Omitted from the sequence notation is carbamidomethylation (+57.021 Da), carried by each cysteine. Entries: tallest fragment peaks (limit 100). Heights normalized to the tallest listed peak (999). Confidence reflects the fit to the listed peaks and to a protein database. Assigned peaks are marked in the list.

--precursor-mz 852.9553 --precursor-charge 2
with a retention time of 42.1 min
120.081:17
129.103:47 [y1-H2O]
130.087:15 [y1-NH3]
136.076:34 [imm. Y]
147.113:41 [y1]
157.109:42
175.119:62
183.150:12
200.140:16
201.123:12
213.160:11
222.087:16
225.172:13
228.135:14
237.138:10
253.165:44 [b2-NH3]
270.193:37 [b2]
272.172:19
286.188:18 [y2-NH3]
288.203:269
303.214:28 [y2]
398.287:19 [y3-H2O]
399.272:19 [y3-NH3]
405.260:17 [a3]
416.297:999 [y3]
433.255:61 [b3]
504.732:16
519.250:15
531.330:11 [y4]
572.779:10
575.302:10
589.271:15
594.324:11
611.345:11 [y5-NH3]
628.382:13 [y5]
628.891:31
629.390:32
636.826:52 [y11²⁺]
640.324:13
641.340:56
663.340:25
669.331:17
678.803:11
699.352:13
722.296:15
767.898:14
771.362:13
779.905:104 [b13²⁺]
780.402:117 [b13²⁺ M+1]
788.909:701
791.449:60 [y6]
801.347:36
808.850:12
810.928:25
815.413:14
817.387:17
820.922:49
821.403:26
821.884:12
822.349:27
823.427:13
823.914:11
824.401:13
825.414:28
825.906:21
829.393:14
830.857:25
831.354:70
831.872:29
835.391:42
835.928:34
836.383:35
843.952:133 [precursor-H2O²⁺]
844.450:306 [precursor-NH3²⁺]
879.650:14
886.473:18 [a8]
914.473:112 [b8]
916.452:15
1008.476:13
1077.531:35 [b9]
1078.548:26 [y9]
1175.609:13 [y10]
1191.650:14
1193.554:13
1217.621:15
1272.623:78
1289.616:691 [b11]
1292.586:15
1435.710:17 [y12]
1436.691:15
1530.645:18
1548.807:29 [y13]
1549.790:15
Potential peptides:
#1 RLYPPSAEYPDLRK, probability 0.99
Formula: C78H121N21O22
Theoretical neutral mass: 1703.8995 Da
Precursor mass error: -2.0 ppm
Bonds covered: 11 of 13
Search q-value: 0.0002
Protein match: Creatine kinase U-type, mitochondrial (Ckmt1, P30275)
Organism: Mus musculus

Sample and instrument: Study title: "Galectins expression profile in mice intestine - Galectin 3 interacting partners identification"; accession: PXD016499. Species of origin: Mus musculus. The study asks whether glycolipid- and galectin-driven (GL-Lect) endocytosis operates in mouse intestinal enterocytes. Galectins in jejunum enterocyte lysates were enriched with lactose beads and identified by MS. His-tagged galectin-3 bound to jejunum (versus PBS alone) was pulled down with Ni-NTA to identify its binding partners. Conditions of this sample: strain: C57BL/6; material: jejunum enterocytes. The digestion used trypsin. Fragmented using HCD.